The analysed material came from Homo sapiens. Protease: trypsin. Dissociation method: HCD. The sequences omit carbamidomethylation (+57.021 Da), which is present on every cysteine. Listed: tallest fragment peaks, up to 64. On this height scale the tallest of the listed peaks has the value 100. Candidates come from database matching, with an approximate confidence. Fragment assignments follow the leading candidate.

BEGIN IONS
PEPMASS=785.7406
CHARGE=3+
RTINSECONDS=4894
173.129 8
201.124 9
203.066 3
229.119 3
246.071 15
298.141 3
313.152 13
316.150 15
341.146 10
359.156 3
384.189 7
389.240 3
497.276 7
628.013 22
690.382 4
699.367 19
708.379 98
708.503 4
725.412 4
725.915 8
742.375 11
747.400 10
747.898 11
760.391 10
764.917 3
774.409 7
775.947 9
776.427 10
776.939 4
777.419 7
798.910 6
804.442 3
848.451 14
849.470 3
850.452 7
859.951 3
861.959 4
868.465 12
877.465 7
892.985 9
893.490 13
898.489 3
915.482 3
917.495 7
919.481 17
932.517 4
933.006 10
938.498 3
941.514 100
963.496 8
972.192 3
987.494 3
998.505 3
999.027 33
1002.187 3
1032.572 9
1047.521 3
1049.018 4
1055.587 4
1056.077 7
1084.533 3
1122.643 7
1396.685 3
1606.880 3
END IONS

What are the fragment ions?
| m/z | ion |
|---|---|
| 246.071 | b2 |
| 298.141 | int SLD-18 |
| 316.150 | int SLD |
| 341.146 | b3-18 |
| 359.156 | b3 |
| 389.240 | y3 |
| 725.412 | y12(2+) |
| 742.375 | y6-18 |
| 760.391 | y6 |
| 775.947 | y13(2+) |
| 849.470 | y14(2+) |
| 892.985 | y15(2+) |
| 893.490 | y15(2+) iso1 |
| 932.517 | y16-18(2+) |
| 933.006 | y16-17(2+) |
| 941.514 | y16(2+) |
| 999.027 | y17(2+) |

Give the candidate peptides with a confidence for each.
- (+43.01)-DSLDPSFTHALRLVNQEIEK	secure, 99%

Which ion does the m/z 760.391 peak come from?
The ion observed at m/z 760.391 is y6. It represents the last 6 residues (NQEIEK), charge 1+.

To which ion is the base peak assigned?
The peak at m/z 941.514 belongs to y16(2+), i.e. the last 16 residues (PSFTHALRLVNQEIEK), charge 2+.

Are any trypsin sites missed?
The missed-cleavage count is 1, with no cut after R12.